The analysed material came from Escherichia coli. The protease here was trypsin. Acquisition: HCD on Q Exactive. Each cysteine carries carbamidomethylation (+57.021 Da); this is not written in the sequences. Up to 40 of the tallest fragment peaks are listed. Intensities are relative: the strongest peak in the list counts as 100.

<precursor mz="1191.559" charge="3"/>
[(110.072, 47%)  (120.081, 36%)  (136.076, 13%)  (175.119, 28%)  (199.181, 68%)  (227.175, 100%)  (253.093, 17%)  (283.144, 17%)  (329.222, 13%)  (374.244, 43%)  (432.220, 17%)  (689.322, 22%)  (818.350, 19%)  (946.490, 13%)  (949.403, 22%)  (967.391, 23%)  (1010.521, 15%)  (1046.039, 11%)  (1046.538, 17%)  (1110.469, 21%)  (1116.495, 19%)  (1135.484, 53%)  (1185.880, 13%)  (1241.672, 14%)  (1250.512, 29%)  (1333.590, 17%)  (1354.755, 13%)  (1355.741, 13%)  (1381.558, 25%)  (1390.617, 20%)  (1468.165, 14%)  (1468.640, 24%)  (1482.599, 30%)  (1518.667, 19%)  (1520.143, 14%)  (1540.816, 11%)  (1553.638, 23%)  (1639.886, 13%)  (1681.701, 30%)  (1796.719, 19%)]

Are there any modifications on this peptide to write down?
Yes. To be listed: crotonylation on K10.

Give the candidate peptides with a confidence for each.
ILFYTGVNHK(cr)IGEVHDGAATMDWMEQEQER - firm, 99%

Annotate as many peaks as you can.
- 110.072: H immonium
- 120.081: F immonium
- 136.076: Y immonium
- 175.119: y1
- 199.181: a2
- 227.175: b2
- 253.093: internal-HD
- 374.244: b3
- 432.220: y3
- 689.322: y5
- 946.490: b16(2+)
- 949.403: y7
- 967.391: y16(2+)
- 1010.521: b18(2+)
- 1046.039: b19(2+)
- 1046.538: b19(2+)+i
- 1135.484: y8
- 1185.880: p-NH3(3+)
- 1241.672: b10
- 1250.512: y9
- 1354.755: b11
- 1381.558: y10
- 1468.165: y25(2+)
- 1482.599: y11
- 1540.816: b13
- 1553.638: y12
- 1639.886: b14
- 1681.701: y14
- 1796.719: y15

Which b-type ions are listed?
b2, b3, b10, b11, b13, b14, b16, b18 and b19.

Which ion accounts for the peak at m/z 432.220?
At m/z 432.220: y3, corresponding to the last 3 residues (QER), charge 1+.

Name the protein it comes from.
Elongation factor G (fusA, P0A6N0), residues 30 to 59.